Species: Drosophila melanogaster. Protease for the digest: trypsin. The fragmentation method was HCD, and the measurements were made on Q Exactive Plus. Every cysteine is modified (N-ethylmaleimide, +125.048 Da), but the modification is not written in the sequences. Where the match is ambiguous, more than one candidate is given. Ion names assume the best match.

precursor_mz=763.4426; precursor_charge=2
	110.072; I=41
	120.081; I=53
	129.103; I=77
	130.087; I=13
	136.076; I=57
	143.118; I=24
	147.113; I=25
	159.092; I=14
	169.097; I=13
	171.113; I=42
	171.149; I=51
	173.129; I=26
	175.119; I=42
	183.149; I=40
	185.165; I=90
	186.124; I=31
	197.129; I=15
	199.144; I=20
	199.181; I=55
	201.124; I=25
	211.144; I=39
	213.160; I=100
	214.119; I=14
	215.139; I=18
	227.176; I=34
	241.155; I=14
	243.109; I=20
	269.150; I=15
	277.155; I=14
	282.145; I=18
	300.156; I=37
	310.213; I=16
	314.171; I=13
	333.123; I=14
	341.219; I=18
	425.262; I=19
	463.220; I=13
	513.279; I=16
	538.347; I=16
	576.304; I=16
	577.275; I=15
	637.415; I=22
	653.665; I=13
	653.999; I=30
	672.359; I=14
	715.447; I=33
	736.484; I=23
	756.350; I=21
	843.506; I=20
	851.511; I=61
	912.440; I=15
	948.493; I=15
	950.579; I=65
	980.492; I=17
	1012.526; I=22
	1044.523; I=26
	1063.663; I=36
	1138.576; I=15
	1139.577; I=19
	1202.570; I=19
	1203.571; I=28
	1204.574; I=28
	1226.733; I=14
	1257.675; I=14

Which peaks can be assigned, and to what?
Imm-H (110.072), Imm-Y (136.076), a2 (143.118), b2 (171.113), y1 (175.119), b3-18 (282.145), b3 (300.156), int VDV (314.171), y3 (425.262), b4 (463.220), y4 (538.347), b5 (576.304), y5 (637.415), y6 (736.484), y7 (851.511), y8 (950.579), y9 (1063.663), y10 (1226.733)

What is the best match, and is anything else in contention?
VAEYLVDVVLHIR 0.99